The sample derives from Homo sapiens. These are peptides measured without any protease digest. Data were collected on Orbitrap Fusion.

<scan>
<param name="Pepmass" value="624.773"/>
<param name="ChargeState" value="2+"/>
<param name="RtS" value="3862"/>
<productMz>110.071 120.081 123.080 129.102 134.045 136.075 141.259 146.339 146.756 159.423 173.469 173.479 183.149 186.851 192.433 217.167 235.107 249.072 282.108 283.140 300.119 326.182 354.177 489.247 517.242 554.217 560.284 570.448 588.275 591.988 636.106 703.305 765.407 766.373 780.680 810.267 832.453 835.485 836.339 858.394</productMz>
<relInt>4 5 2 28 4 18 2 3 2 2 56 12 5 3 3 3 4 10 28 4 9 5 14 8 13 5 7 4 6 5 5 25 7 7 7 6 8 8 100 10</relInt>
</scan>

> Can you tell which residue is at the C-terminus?
That is aspartate (D).

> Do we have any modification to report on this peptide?
None to report.

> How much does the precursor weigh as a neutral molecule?
1247.531 Da = 2 × (m/z − 1.00728).

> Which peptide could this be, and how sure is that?
DSPIPGAGAYADD
Confidence in the match: almost certain, 99%

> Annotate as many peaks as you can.
y1 = 134.045, y2 = 249.072, y9 = 836.339, b3 = 300.119, b9 = 766.373, b3-H2O = 282.108, int(PGAG) = 283.140, int(PGAGA) = 354.177, int(PGAGAY) = 517.242, imm(Y) = 136.075

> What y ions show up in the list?
y1, y2 and y9.

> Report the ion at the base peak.
m/z 836.339 corresponds to y9, i.e. the last 9 residues (PGAGAYADD), charge 1+.

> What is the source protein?
N(4)-(beta-N-acetylglucosaminyl)-L-asparaginase (AGA, P20933), residues 237 to 249.

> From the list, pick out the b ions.
b3 and b9.